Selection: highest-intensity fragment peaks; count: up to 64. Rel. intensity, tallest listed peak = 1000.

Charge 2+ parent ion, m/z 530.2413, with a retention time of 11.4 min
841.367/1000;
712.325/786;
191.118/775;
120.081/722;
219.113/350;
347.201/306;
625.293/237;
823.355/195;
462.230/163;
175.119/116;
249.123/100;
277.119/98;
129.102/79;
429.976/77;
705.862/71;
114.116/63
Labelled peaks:
- imm F, 120.081
- y1, 175.119
- a2, 191.118
- b2, 219.113
- internal FE-CO, 249.123
- internal FE, 277.119
- y3, 347.201
- y4, 462.230
- y5, 625.293
- y6, 712.325
- y7-H2O, 823.355
- y7, 841.367
ID: AFESYDATR (99%)
Modifications: none
Mass error: +1.1 ppm
Backbone bonds with an ion: 6 of 8
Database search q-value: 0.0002
Organism: Eubacterium maltosivorans
Stretches of unproven order: A1-F2, A7-T8

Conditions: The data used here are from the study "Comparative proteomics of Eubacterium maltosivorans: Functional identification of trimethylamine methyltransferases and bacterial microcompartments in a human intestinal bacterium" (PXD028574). The sample under study is from Eubacterium maltosivorans. Conditions of this sample: material: cells; medium: basal medium with 2.5 g/L peptone and 2.5 g/L yeast extract; time: late exponential phase. Protease for the digest: trypsin. The fragmentation method was HCD, and the measurements were made on Orbitrap Exploris 480.